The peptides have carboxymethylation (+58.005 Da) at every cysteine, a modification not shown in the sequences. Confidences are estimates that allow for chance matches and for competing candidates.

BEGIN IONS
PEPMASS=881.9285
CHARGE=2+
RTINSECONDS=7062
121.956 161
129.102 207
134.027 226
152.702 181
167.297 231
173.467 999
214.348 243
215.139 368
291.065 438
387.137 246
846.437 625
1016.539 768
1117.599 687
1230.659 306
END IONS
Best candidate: EICELTGIDQSVLER, probability 0.90
Modifications: only the fixed ones
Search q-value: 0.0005
Organism: Homo sapiens
Order not shown by the fragments: E1-E4, G7-I8, D9-R15
Peak identities: 846.437: y7, 1016.539: y9, 1117.599: y10, 1230.659: y11, 215.139: a2, 291.065: internal-CE

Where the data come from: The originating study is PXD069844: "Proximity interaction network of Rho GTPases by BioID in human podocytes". Biological source: Homo sapiens. BioID proximity labelling in immortalized human podocytes with BirA-tagged RhoA, Rac1 and Cdc42 baits. Baits cover wild-type, nucleotide-free and constitutively active forms to map interactors of each nucleotide state. Recorded for this sample: material: immortalized podocytes, streptavidin pulldown. Digestion enzyme: trypsin. MS/MS acquired on Orbitrap Fusion.